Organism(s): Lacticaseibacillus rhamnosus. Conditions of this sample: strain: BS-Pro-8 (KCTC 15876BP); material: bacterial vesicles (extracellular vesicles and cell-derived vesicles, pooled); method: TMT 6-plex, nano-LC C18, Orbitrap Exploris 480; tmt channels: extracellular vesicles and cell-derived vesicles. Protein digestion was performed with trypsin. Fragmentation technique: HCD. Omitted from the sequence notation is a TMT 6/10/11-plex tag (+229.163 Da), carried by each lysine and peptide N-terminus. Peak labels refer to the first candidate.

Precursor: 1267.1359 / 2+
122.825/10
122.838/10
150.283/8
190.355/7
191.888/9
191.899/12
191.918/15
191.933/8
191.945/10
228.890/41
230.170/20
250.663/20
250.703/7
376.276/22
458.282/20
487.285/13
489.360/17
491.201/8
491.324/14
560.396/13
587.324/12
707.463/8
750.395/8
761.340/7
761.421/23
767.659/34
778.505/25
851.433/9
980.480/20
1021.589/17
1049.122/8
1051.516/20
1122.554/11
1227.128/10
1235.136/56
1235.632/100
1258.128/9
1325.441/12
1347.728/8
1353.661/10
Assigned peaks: 230.170: tag ion, 376.276: y1, 458.282: b2, 489.360: y2, 560.396: y3, 587.324: b3, 707.463: y4, 750.395: b4, 778.505: y5, 851.433: b5, 980.480: b6, 1021.589: y7, 1051.516: b7, 1122.554: b8, 1235.136: precursor-CH4SO^2, 1235.632: precursor-CH4SO^2 isotope, 1258.128: precursor-H2O^2
ID: IDEYTEAAM[+15.9949]QDQDAFALK, 99%
Molecular formula: C105[13C]8H175N23[15N]2O38S | Precursor mass error: +4.5 ppm | Share of listed intensity explained: 56% | Bonds covered: 13 of 17 | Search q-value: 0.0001 | Organism: Lacticaseibacillus rhamnosus | Measured neutral mass: 2532.257 Da | Residues whose order the peaks leave open: I1-D2, M9-D11, Q12-D13